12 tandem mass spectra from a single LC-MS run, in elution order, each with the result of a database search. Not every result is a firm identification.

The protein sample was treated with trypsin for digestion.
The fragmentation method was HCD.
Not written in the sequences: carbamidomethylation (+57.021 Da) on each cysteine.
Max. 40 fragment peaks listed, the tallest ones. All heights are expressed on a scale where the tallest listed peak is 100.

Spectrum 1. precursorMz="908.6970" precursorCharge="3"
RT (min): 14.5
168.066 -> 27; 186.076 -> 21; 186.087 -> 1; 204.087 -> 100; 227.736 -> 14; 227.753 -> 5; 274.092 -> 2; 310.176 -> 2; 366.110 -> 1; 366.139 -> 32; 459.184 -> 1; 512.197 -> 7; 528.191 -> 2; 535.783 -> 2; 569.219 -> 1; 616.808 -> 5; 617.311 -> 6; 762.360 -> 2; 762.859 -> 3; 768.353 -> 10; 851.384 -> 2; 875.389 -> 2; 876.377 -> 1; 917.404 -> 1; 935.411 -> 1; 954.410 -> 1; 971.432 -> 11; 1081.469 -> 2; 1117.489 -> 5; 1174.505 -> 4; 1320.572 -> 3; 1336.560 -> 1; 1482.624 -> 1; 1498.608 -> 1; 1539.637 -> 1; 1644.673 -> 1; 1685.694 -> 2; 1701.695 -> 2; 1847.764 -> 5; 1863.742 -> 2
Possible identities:
1) NATGDYK plus an N-glycan near 1956 Da; its composition is open (very likely)
Fragment annotation: 204.087 -> HexNAc, 366.139 -> HexHexNAc, 168.066 -> HexNAc-2H2O, 186.076 -> HexNAc-H2O, 971.432 -> Y1, 768.353 -> Y0, 512.197 -> HexHexNAcFuc, 1117.489 -> Y1+Fuc, 1174.505 -> Y2, 1320.572 -> Y2+Fuc, 310.176 -> y2, 528.191 -> Hex2HexNAc, 186.087 -> b2, 1336.560 -> Y3, 1498.608 -> Y4, 459.184 -> b5

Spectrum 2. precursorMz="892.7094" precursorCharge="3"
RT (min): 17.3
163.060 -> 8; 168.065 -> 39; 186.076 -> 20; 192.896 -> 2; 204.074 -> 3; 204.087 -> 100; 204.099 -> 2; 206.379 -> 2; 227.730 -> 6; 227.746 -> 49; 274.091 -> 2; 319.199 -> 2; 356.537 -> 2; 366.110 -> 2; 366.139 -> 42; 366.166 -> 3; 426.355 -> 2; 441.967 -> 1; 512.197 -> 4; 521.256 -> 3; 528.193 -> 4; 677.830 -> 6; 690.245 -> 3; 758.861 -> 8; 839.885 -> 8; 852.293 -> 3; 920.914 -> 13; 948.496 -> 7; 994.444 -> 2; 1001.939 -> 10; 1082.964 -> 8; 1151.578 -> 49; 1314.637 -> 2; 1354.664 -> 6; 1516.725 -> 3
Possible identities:
1) ITN(+1727.61)VSDATK (very likely)
Fragment annotation: 204.087 -> HexNAc, 1151.578 -> Y1, 366.139 -> HexHexNAc, 168.065 -> HexNAc-2H2O, 186.076 -> HexNAc-H2O, 920.914 -> Y5++, 758.861 -> Y3++, 839.885 -> Y4++, 948.496 -> Y0, 677.830 -> Y2++, 1354.664 -> Y2, 528.193 -> Hex2HexNAc, 512.197 -> HexHexNAcFuc, 521.256 -> y5, 1516.725 -> Y3, 319.199 -> y3

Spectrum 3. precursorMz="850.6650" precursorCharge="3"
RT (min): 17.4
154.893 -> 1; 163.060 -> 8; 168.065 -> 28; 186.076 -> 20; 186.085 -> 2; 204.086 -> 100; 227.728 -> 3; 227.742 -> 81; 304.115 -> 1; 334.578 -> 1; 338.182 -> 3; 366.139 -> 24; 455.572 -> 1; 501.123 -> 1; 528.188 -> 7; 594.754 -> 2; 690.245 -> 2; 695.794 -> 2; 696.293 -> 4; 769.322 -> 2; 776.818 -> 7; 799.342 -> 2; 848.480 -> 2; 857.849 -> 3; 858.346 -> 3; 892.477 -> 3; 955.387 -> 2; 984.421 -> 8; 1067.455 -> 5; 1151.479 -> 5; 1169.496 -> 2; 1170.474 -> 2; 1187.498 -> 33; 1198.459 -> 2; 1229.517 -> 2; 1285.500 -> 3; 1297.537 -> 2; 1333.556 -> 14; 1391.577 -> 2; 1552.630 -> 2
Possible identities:
1) N(+1565.56)ASNMEYR (very likely)
Fragment annotation: 204.086 -> HexNAc, 1187.498 -> Y1, 168.065 -> HexNAc-2H2O, 366.139 -> HexHexNAc, 186.076 -> HexNAc-H2O, 1333.556 -> Y1+Fuc, 984.421 -> Y0, 776.818 -> Y3++, 528.188 -> Hex2HexNAc, 338.182 -> y2, 858.346 -> Y4++ isotope, 857.849 -> Y4++, 695.794 -> Y2++, 186.085 -> b2, 1552.630 -> Y3, 799.342 -> y6

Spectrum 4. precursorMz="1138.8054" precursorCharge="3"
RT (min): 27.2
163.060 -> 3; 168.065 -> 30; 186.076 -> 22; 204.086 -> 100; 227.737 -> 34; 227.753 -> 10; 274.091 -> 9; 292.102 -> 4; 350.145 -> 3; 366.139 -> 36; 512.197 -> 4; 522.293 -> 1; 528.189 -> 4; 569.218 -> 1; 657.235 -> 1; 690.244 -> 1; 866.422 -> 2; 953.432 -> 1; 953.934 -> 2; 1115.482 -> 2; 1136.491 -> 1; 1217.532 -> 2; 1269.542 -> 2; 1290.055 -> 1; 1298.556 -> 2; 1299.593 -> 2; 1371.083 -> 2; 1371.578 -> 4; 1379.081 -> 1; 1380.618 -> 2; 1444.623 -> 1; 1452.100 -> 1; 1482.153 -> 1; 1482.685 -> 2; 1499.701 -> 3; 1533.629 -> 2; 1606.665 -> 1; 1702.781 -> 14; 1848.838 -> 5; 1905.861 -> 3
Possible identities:
1) SISNMTSQEFVEK plus an N-glycan near 1915 Da; its composition is open (very likely)
Fragment annotation: 204.086 -> HexNAc, 366.139 -> HexHexNAc, 168.065 -> HexNAc-2H2O, 186.076 -> HexNAc-H2O, 1702.781 -> Y1, 1848.838 -> Y1+Fuc, 528.189 -> Hex2HexNAc, 512.197 -> HexHexNAcFuc, 1499.701 -> Y0, 1905.861 -> Y2, 866.422 -> y7, 1115.482 -> Y4++, 953.934 -> Y2++ isotope, 1299.593 -> y11, 522.293 -> y4, 953.432 -> Y2++

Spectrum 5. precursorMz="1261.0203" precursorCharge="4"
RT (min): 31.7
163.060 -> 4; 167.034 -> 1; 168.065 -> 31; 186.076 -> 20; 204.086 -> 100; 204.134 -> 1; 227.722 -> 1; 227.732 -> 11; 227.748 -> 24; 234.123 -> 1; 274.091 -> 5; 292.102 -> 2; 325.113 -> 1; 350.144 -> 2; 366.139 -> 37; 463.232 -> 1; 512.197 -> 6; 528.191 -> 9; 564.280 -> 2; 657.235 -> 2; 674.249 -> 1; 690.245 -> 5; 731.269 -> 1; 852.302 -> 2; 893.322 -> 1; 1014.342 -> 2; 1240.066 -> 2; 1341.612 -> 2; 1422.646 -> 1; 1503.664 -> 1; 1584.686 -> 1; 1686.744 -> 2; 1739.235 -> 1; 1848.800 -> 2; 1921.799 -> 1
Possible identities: not identified

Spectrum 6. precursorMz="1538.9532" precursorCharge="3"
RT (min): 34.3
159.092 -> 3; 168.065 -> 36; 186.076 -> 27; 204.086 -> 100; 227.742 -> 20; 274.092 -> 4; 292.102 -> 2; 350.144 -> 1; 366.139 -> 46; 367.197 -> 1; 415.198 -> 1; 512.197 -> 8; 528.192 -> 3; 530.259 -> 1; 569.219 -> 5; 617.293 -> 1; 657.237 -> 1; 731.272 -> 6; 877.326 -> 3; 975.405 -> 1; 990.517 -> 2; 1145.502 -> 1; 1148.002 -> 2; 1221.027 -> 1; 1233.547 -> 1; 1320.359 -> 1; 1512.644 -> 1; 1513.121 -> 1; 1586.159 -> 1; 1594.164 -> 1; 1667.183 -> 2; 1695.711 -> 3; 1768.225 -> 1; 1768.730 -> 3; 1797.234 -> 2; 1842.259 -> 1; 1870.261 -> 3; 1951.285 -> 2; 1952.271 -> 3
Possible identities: unassigned

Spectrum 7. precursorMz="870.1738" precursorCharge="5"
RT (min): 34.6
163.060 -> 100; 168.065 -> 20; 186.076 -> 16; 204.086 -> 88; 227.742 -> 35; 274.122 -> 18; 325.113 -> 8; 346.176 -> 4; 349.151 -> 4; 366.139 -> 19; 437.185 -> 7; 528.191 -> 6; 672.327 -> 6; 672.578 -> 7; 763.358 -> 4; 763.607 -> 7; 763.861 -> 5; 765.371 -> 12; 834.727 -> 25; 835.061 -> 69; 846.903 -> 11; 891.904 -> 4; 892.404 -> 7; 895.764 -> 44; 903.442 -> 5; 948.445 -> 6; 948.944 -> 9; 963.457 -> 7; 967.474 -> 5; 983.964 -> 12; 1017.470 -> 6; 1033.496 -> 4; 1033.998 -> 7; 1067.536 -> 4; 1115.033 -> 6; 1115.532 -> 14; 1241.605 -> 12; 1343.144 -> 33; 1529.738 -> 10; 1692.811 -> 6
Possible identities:
1) AN(+1864.63)YSLQIYPDESHYFHSVALK (very likely)
Fragment annotation: 204.086 -> HexNAc, 895.764 -> Y1+++, 1343.144 -> Y1++, 168.065 -> HexNAc-2H2O, 366.139 -> HexHexNAc, 186.076 -> HexNAc-H2O, 1241.605 -> Y0++, 765.371 -> y13++, 846.903 -> y14++, 1529.738 -> y13, 963.457 -> Y2+++, 763.607 -> Y3++++ isotope, 528.191 -> Hex2HexNAc, 1017.470 -> Y3+++, 1692.811 -> y14, 903.442 -> y15++, 967.474 -> y16++, 763.861 -> Y3++++ 2nd isotope, 763.358 -> Y3++++, 1067.536 -> y18++, 349.151 -> b3, 1033.496 -> b9-NH3

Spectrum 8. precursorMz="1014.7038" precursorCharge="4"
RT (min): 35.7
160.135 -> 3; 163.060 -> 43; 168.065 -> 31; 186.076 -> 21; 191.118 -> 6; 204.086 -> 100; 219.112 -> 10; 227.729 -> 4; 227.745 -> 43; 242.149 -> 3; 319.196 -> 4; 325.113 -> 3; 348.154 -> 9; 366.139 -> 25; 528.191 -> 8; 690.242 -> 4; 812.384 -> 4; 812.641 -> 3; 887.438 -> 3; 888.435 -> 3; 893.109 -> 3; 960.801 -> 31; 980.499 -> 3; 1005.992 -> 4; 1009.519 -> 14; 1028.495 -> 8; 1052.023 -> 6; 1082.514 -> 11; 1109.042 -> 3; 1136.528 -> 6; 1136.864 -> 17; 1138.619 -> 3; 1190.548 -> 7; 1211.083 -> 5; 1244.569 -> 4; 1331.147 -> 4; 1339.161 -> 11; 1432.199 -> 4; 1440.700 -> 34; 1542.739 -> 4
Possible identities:
1) FAEIN(+1378.48)GSALCSYNIKPSEYTLTAK (very likely)
Fragment annotation: 204.086 -> HexNAc, 1440.700 -> Y1++, 168.065 -> HexNAc-2H2O, 960.801 -> Y1+++, 366.139 -> HexHexNAc, 186.076 -> HexNAc-H2O, 1136.864 -> Y4+++ isotope, 1009.519 -> y9, 1339.161 -> Y0++, 1082.514 -> Y3+++, 219.112 -> b2, 348.154 -> b3, 528.191 -> Hex2HexNAc, 1028.495 -> Y2+++, 1190.548 -> Y5+++, 191.118 -> a2, 1052.023 -> y19++, 1136.528 -> Y4+++, 319.196 -> y3, 893.109 -> Y0+++, 1109.042 -> y20++

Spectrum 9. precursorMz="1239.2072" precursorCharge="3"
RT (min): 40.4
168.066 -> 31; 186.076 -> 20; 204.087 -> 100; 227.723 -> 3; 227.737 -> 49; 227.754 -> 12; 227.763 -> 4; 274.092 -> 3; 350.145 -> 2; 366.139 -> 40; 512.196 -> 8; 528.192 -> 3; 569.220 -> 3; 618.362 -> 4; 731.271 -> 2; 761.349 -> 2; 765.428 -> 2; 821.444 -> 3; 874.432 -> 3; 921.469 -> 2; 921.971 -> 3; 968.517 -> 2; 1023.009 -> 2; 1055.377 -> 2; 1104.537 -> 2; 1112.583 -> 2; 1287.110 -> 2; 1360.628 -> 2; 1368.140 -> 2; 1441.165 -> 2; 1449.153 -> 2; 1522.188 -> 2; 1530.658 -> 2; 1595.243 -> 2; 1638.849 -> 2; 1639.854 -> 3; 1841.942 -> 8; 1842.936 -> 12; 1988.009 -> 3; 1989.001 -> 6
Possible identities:
1) MTQESALIFPFLNK, glycosylated (about 2077 Da of glycan, composition uncertain) (very likely)
Fragment annotation: 204.087 -> HexNAc, 366.139 -> HexHexNAc, 168.066 -> HexNAc-2H2O, 186.076 -> HexNAc-H2O, 1842.936 -> Y1 isotope, 1841.942 -> Y1, 512.196 -> HexHexNAcFuc, 1989.001 -> Y1+Fuc isotope, 618.362 -> y5, 1988.009 -> Y1+Fuc, 1639.854 -> Y0 isotope, 874.432 -> b8, 528.192 -> Hex2HexNAc, 921.971 -> Y1++ isotope, 1023.009 -> Y2++, 761.349 -> b7, 765.428 -> y6, 1638.849 -> Y0, 921.469 -> Y1++

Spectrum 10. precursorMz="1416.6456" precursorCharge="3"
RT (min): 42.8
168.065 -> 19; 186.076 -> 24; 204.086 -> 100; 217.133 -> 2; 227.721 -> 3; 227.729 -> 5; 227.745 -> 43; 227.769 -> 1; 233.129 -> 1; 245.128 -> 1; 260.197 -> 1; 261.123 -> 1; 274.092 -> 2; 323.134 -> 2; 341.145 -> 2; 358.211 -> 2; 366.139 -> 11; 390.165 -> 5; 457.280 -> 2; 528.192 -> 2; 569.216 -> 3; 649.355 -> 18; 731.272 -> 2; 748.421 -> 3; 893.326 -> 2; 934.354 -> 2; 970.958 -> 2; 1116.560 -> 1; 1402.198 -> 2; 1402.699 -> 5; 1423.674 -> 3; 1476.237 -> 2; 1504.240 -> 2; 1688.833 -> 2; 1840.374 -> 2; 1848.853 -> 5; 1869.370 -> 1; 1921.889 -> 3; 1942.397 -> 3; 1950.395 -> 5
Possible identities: unidentified

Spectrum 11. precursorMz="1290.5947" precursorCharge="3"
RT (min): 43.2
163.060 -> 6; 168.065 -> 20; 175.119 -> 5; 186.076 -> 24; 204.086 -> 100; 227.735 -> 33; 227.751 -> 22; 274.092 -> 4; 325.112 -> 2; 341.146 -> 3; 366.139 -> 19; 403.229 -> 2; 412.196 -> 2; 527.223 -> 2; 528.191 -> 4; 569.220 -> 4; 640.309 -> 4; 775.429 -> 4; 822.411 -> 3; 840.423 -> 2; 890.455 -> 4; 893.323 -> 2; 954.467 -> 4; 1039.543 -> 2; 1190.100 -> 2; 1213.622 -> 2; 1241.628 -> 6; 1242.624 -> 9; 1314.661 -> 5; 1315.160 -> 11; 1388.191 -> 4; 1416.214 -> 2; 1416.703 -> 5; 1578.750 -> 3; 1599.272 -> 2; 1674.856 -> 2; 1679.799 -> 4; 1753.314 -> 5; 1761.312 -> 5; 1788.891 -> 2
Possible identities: none found

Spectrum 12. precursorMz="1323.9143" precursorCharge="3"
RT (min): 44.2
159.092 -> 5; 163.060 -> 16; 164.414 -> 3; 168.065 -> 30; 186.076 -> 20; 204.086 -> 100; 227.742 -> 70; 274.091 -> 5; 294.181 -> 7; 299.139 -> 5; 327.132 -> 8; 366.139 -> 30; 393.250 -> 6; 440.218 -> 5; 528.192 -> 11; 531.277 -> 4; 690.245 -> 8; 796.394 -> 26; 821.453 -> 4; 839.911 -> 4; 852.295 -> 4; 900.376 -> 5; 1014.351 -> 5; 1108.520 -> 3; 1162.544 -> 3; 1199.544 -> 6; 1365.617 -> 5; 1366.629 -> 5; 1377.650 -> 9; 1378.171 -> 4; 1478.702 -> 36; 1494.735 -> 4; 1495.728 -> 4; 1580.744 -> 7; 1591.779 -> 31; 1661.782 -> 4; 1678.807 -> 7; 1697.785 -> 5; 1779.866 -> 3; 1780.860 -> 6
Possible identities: unknown